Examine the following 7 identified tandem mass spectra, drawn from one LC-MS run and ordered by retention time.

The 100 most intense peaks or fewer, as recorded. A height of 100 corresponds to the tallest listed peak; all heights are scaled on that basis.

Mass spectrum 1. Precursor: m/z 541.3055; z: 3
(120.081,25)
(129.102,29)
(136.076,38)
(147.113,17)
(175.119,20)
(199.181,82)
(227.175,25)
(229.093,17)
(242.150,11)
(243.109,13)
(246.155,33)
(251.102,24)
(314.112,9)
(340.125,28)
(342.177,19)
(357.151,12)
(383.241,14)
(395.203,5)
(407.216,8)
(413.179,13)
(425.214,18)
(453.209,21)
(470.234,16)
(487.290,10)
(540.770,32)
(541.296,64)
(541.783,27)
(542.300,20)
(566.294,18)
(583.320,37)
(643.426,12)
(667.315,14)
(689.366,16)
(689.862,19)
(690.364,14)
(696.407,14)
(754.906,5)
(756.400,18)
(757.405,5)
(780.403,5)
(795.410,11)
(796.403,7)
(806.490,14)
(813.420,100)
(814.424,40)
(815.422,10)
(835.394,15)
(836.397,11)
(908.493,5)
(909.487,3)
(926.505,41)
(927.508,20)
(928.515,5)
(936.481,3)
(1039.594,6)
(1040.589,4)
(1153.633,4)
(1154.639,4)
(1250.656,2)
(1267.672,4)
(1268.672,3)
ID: ILQNNLLGSQGTHVK 99%
Formula: C70H120N22O22 | Share of listed intensity explained: 60%
Fragment assignments: y1-H2O at 129.102; y1 at 147.113; a2 at 199.181; b2 at 227.175; int(NN) at 229.093; int(LQ) at 242.150; int(QN) at 243.109; int(NNL) at 342.177; int(QNN) at 357.151; y3 at 383.241; int(GTHV) at 395.203; y8^2 at 407.216; int(LQNN) at 470.234; b5-NH3 at 566.294; b5 at 583.320; y13-H2O^2 at 689.366; y13-NH3^2 at 689.862; y13-NH3^2 iso1 at 690.364; b6 at 696.407; y14^2 at 754.906; y7 at 756.400; y7 iso1 at 757.405; y8-H2O at 795.410; y8-NH3 at 796.403; y8 at 813.420; y8 iso1 at 814.424; y8 iso2 at 815.422; y9-H2O at 908.493; y9 at 926.505; y9 iso1 at 927.508; y9 iso2 at 928.515; y10 at 1039.594; y10 iso1 at 1040.589; y11 at 1153.633; y11 iso1 at 1154.639; y12-NH3 at 1250.656; y12 at 1267.672; y12 iso1 at 1268.672

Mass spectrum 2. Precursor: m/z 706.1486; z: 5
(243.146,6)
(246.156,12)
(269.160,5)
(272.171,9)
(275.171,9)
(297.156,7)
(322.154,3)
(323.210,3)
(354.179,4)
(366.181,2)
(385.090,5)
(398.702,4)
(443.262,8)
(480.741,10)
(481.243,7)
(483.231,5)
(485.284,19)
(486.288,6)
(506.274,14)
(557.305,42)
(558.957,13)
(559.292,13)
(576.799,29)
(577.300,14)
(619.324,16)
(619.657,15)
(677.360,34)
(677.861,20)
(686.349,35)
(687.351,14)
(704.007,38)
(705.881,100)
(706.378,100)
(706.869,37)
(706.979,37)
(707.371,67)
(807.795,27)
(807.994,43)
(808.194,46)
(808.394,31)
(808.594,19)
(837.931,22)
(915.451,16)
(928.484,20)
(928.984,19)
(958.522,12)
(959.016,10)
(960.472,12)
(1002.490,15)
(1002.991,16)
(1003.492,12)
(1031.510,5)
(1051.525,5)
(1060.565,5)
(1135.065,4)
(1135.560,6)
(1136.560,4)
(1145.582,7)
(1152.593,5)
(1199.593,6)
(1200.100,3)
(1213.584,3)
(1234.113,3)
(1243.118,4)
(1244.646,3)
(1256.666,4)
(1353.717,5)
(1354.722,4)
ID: AGPAWMVTRNEGHEEKPLPPAQSQTQEGGPAAGK 90%
Formula: C151H236N46O50S | Share of listed intensity explained: 19% | Taxon: Mus musculus
Fragment assignments: a4 at 269.160; y3 at 275.171; b4 at 297.156; y9-H2O^2 at 398.702; y5 at 443.262; int(PPAQS) at 481.243; b5 at 483.231; y7 at 557.305; y8 at 686.349; y8 iso1 at 687.351; y10 at 915.451; b18^2 at 1002.490; b18^2 iso1 at 1002.991; b18^2 iso2 at 1003.492; y21-H2O^2 at 1051.525; b21^2 at 1135.065; b21^2 iso1 at 1135.560; b11 at 1213.584

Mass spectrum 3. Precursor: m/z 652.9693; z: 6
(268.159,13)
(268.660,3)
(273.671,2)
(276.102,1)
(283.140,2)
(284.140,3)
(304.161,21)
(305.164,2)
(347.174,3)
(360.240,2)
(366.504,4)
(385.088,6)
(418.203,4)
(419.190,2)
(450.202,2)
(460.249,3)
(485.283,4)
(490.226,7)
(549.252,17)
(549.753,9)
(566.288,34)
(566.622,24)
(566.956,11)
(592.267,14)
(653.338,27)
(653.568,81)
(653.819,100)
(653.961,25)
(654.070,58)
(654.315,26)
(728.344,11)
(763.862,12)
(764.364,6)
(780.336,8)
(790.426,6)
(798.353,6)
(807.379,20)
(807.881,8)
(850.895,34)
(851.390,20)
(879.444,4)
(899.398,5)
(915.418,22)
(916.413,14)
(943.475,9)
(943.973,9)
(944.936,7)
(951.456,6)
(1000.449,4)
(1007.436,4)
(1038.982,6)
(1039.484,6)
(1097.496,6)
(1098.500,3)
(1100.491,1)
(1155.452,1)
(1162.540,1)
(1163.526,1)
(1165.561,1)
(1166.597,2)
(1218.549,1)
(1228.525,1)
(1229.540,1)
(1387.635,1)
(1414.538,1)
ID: DLLEHQQSHEGLKQEQPWEDKEMPTTNGHADER 90%
Formula: C164H250N50O60S | Share of listed intensity explained: 14% | Taxon: Mus musculus
Fragment assignments: y2 at 304.161; y2 iso1 at 305.164; y10^3 at 366.504; y3 at 419.190; y8^2 at 450.202; y4 at 490.226; y10^2 at 549.252; y10^2 iso1 at 549.753; y7-H2O at 780.336; y7 at 798.353; y8 at 899.398; b8 at 951.456; y9 at 1000.449; y10 at 1097.496; y10 iso1 at 1098.500; y11 at 1228.525

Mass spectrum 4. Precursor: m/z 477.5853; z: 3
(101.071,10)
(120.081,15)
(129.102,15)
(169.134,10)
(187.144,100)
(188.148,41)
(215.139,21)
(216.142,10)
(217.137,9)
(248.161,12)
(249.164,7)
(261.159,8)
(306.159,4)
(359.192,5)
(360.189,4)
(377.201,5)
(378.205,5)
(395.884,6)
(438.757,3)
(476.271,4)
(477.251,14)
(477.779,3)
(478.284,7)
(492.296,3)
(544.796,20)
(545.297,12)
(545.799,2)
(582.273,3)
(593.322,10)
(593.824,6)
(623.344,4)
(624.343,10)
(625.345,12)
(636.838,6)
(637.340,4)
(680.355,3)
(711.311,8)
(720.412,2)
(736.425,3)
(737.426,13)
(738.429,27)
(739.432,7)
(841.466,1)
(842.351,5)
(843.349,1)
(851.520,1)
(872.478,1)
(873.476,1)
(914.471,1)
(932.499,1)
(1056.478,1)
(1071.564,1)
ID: ASSPPDRIDIFGR 99%
Formula: C62H99N19O20 | Share of listed intensity explained: 19% | Taxon: Mus musculus
Fragment assignments: imm F at 120.081; y10^3 at 395.884; y7^2 at 438.757; y4 at 492.296; y9^2 at 544.796; y9^2 iso1 at 545.297; y9^2 iso2 at 545.799; y10^2 at 593.322; y10^2 iso1 at 593.824; y11^2 at 636.838; y11^2 iso1 at 637.340; y12^2 at 680.355; y6 at 720.412; y9-NH3 at 1071.564

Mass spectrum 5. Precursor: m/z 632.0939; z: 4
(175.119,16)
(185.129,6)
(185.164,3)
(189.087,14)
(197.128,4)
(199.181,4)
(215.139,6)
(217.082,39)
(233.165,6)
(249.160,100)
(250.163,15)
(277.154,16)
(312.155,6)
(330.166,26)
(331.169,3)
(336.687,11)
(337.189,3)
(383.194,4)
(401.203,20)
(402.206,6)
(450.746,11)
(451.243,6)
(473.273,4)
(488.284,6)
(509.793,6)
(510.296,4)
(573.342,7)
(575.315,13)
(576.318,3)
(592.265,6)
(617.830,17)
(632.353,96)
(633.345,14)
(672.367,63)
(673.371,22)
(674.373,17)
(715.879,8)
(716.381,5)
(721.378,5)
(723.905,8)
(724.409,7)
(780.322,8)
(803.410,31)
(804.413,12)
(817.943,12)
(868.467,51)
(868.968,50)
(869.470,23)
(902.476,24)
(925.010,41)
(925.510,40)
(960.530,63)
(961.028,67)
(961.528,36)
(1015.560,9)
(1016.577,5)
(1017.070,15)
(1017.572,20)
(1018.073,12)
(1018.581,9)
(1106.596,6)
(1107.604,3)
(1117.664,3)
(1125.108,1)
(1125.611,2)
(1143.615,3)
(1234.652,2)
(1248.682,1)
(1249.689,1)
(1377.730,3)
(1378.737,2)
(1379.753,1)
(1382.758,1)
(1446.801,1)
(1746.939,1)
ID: YISEIAITTRPHQIVMPSAIER 99%
Formula: C112H185N31O33S | Share of listed intensity explained: 79% | Taxon: Mus musculus
Fragment assignments: y1 at 175.119; int(IA) at 185.129; int(SE-CO) at 189.087; int(IT-H2O) at 197.128; int(IT) at 215.139; int(SE) at 217.082; a2 at 249.160; a2 iso1 at 250.163; b2 at 277.154; int(ISE-H2O) at 312.155; int(ISE) at 330.166; int(ISE) iso1 at 331.169; y6^2 at 336.687; y6^2 iso1 at 337.189; int(SEIA) at 401.203; int(SEIA) iso1 at 402.206; y4 at 488.284; y5 at 575.315; y5 iso1 at 576.318; y6 at 672.367; y6 iso1 at 673.371; y6 iso2 at 674.373; y7 at 803.410; y7 iso1 at 804.413; y14^2 at 817.943; y15^2 at 868.467; y15^2 iso1 at 868.968; y15^2 iso2 at 869.470; y8 at 902.476; y16^2 at 925.010; y16^2 iso1 at 925.510; y17^2 at 960.530; y17^2 iso1 at 961.028; y17^2 iso2 at 961.528; y9 at 1015.560; y18^2 at 1017.070; y18^2 iso1 at 1017.572; y18^2 iso2 at 1018.073; y18^2 iso3 at 1018.581; y20^2 at 1125.108; y20^2 iso1 at 1125.611; y10 at 1143.615; y12 at 1377.730; y12 iso1 at 1378.737

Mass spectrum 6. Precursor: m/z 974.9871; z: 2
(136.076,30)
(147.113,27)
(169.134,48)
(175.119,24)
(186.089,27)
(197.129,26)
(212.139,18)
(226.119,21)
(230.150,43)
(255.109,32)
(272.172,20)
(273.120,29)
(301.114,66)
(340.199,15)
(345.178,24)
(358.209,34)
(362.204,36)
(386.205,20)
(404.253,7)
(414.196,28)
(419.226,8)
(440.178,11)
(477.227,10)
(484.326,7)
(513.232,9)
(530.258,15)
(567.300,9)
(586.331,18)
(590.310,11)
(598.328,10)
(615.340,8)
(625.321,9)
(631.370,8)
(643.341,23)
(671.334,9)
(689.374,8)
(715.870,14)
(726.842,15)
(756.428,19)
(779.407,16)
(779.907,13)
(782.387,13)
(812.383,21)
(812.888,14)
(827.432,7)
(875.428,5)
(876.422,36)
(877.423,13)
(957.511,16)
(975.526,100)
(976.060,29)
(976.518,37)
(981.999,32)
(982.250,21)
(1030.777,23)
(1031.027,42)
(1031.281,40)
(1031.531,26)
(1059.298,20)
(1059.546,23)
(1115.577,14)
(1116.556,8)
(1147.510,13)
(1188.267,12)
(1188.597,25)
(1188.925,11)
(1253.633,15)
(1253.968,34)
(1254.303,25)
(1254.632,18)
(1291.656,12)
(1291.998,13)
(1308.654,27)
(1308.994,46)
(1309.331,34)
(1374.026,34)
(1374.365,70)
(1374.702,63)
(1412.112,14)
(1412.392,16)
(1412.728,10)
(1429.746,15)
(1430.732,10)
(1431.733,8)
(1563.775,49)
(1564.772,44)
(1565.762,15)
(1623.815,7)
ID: GASGIPTSYSAYYNISVAK 90%
Formula: C88H133N21O29 | Share of listed intensity explained: 18% | Taxon: Mus musculus
Fragment assignments: imm Y at 136.076; y1 at 147.113; b4-H2O at 255.109; b4 at 273.120; a5 at 358.209; b5 at 386.205; y4 at 404.253; y6 at 631.370; a8 at 643.341; b8 at 671.334; y14^2 at 782.387; y8 at 957.511; y10 at 1115.577; y14 at 1563.775; y14 iso1 at 1564.772; y14 iso2 at 1565.762

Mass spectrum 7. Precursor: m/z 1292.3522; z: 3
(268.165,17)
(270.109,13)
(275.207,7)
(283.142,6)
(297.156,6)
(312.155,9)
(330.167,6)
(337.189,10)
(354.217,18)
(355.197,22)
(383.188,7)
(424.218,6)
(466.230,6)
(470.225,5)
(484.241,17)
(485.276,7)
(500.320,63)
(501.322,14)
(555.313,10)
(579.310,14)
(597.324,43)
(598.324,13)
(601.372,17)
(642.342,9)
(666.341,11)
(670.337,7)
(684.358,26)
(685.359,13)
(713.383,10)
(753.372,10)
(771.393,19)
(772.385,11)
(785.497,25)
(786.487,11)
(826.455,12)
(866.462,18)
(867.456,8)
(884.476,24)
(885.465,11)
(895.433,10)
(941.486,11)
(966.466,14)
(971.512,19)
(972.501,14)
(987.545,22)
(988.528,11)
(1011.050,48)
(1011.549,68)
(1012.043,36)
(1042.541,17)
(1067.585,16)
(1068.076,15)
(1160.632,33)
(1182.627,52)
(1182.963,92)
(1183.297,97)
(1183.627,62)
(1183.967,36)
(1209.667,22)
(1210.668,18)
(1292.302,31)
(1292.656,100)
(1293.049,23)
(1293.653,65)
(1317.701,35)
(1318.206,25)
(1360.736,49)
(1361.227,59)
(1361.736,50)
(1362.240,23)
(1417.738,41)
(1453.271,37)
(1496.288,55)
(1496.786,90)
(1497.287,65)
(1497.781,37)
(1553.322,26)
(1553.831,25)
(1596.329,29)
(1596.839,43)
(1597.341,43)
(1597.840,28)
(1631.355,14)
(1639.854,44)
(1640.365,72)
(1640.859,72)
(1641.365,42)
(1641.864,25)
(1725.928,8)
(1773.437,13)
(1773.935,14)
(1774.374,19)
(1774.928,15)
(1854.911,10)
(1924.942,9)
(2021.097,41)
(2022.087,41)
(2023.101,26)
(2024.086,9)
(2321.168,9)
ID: LTDPGLSSLSALSSQVANLPNTVQHMLLSDALTPQKK 90%
Formula: C168H284N46O56S | Share of listed intensity explained: 60% | Taxon: Mus musculus
Fragment assignments: int(PGL) at 268.165; int(DPG) at 270.109; y2 at 275.207; b3-H2O at 312.155; b3 at 330.167; int(PQK) at 354.217; int(PGLS) at 355.197; b5-H2O at 466.230; b5 at 484.241; y9-H2O^2 at 485.276; y4 at 500.320; y4 iso1 at 501.322; int(PGLSSL) at 555.313; b6-H2O at 579.310; b6 at 597.324; b6 iso1 at 598.324; y5 at 601.372; b7-H2O at 666.341; b7 at 684.358; b7 iso1 at 685.359; b8-H2O at 753.372; b8 at 771.393; y7 at 785.497; b9-H2O at 866.462; b9 at 884.476; b10 at 971.512; y9 at 987.545; y18^2 at 1011.050; y18^2 iso1 at 1011.549; y18^2 iso2 at 1012.043; b11 at 1042.541; y19^2 at 1067.585; y22^2 at 1209.667; y25^2 at 1360.736; y25^2 iso1 at 1361.227; y25^2 iso2 at 1361.736; y25^2 iso3 at 1362.240; y28^2 at 1496.288; y28^2 iso1 at 1496.786; y28^2 iso2 at 1497.287; y28^2 iso3 at 1497.781; y30^2 at 1596.329; y30^2 iso1 at 1596.839; y30^2 iso2 at 1597.341; y30^2 iso3 at 1597.840; y31-NH3^2 at 1631.355; y31^2 at 1639.854; y31^2 iso1 at 1640.365; y31^2 iso2 at 1640.859; y31^2 iso3 at 1641.365; y34^2 at 1773.437; y34^2 iso1 at 1773.935; y18 at 2021.097; y18 iso1 at 2022.087; y18 iso2 at 2023.101

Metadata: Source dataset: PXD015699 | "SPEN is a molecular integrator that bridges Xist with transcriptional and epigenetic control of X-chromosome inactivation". This one is from Mus musculus. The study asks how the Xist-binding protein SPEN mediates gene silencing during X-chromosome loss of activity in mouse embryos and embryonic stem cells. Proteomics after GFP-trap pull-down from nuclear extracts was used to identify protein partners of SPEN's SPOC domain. Conditions of this sample: material: nuclear extract; extract: GFP-trap immunoprecipitate. Peptides were produced with trypsin as the protease. These are HCD spectra acquired on Q Exactive HF-X.